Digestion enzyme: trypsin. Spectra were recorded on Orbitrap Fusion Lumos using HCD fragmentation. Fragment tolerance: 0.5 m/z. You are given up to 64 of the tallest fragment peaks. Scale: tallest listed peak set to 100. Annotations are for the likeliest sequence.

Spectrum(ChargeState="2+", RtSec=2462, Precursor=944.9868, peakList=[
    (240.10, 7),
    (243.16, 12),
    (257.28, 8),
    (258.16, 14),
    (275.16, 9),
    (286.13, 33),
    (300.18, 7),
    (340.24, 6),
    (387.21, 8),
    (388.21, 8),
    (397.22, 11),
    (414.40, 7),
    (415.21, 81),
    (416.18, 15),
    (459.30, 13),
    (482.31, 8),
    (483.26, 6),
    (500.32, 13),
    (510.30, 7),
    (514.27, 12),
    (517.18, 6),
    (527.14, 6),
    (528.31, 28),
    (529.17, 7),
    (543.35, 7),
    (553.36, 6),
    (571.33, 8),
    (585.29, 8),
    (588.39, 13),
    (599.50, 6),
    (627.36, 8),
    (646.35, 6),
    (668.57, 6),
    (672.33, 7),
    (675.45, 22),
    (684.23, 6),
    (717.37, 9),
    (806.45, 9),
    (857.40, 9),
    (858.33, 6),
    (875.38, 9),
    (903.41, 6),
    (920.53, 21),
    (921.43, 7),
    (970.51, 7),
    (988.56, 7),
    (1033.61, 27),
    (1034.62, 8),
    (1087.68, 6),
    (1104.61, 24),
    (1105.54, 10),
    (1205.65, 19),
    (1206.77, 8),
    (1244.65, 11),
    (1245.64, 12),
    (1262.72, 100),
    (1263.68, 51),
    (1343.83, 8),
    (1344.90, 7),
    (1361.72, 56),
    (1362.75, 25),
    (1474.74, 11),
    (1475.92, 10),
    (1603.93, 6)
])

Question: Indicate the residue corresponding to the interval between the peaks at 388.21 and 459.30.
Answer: A residue mass of 71.04, that of alanine (A), matches the observed gap of 71.09.

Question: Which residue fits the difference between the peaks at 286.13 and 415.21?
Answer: With a residue mass of 129.04, glutamate (E) matches the gap of 129.08.

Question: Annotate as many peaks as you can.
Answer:
275.16 → y2
388.21 → y3
459.30 → y4
588.39 → y5
675.45 → y6
806.45 → y7
920.53 → y8
1033.61 → y9
1104.61 → y10
1205.65 → y11
1262.72 → y12
1361.72 → y13
1474.74 → y14
1603.93 → y15
286.13 → b3
415.21 → b4
528.31 → b5
627.36 → b6
257.28 → y2-H2O
571.33 → y5-NH3
903.41 → y8-NH3
1087.68 → y10-NH3
1244.65 → y12-H2O
1245.64 → y12-NH3
1343.83 → y13-H2O
397.22 → b4-H2O
510.30 → b5-H2O
387.21 → a4
500.32 → a5
599.50 → a6
258.16 → a3 or y2-NH3
416.18 → b4 isotope
529.17 → b5 isotope
921.43 → y8 isotope
1034.62 → y9 isotope
1105.54 → y10 isotope
1206.77 → y11 isotope
1263.68 → y12 isotope
1344.90 → y13-H2O isotope
1362.75 → y13 isotope
1475.92 → y14 isotope

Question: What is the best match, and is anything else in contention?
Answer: DGIEIVGTALNMSEAIQK
P(correct): 0.99